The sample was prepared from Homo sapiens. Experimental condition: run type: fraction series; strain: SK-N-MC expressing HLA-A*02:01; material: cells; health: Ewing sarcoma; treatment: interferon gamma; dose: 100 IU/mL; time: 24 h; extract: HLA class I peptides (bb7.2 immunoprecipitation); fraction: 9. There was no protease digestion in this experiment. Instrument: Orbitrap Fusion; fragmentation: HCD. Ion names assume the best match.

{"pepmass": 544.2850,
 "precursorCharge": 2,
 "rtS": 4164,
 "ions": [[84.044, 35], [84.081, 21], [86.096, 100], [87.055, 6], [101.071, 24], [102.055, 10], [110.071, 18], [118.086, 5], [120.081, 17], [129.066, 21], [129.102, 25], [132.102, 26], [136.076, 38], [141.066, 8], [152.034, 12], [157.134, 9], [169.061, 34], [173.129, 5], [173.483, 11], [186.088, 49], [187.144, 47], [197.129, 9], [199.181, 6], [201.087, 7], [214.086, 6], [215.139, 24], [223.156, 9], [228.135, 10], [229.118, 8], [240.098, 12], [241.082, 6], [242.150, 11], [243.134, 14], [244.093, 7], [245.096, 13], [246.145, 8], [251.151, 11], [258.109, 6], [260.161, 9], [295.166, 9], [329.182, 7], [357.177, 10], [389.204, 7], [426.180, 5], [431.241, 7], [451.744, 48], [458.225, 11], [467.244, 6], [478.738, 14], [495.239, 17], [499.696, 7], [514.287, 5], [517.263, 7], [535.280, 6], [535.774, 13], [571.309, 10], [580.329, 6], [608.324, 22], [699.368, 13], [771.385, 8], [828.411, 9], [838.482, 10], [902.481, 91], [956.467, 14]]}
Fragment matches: y1 (132.10) | y2 (260.16) | y3 (389.20) | y4 (517.26) | b2 (215.14) | b3 (329.18) | b4 (458.23) | b5 (571.31) | b6 (699.37) | b7 (828.41) | b8 (956.47) | y2-H2O (242.15) | y2-NH3 (243.13) | b2-H2O (197.13) | a2 (187.14) | prec-H2O^2 (535.28) | prec-NH3^2 (535.77) | int LNE (357.18) | immonium E-H2O (84.04) | immonium L/I (86.10) | immonium N (87.06) | immonium Q (101.07) | immonium E (102.06)
Proposed peptides:
1. TLNELQEQL	99%
Mods: none
Molecular formula: C46H78N12O18
Calculated mass: 1086.5557 Da
Matched intensity: 40%
Protein match: Golgin subfamily A member 4 (GOLGA4, Q13439)
Protein positions: 1107-1115
Taxon: Homo sapiens
Measured neutral mass: 1086.555 Da
Residues the ladder does not order: T1-L2